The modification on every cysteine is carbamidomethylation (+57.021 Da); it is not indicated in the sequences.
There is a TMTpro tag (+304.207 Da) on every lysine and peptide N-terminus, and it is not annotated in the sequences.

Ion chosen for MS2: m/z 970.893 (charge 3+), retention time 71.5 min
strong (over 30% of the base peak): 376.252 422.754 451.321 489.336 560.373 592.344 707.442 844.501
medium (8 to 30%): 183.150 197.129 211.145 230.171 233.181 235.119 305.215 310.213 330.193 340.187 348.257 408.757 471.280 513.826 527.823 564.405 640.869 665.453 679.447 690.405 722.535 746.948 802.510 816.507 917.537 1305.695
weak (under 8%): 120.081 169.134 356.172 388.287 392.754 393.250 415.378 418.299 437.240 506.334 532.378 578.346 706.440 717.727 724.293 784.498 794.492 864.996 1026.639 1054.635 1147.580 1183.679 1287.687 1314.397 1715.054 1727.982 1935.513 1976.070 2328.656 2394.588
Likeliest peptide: ALAFHPIEPVLITASEDHTLK
Probability: 99%
PTMs: only the fixed ones
Molecular formula: C122[13C]14H218N28[15N]4O37
Theoretical neutral mass: 2909.6512 Da
Intensity explained: 85%
Bonds covered: 17 of 20
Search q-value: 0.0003
Stretches of unproven order: T13-E16
Assigned peaks:
mz,ion
120.081,imm. F
169.134,internal PV-CO
183.150,internal PI-CO
197.129,internal PV
211.145,internal PI
235.119,internal HP
305.215,tag ion
310.213,internal PVL
340.187,internal PIE
348.257,a1
356.172,internal AFH
376.252,b1
392.754,y4-H2O^2
393.250,y4-NH3^2
422.754,b5^2
437.240,internal PIEP
451.321,y1
471.280,b6^2
489.336,b2
527.823,b7^2
532.378,a3
560.373,b3
564.405,y2
592.344,b8^2
640.869,b9^2
665.453,y3
679.447,a4
690.405,b10^2
707.442,b4
746.948,b11^2
784.498,y4-H2O
802.510,y4
816.507,a5
844.501,b5
917.537,y5
1026.639,a7
1054.635,b7
1183.679,b8
1287.687,y9-H2O
1305.695,y9
1727.982,y13

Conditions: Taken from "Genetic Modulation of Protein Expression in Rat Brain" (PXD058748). The sample comes from Rattus norvegicus. Recorded for this sample: material: whole brain. Proteolytic enzyme: trypsin. Mass spectrometer Orbitrap Fusion, fragmentation HCD.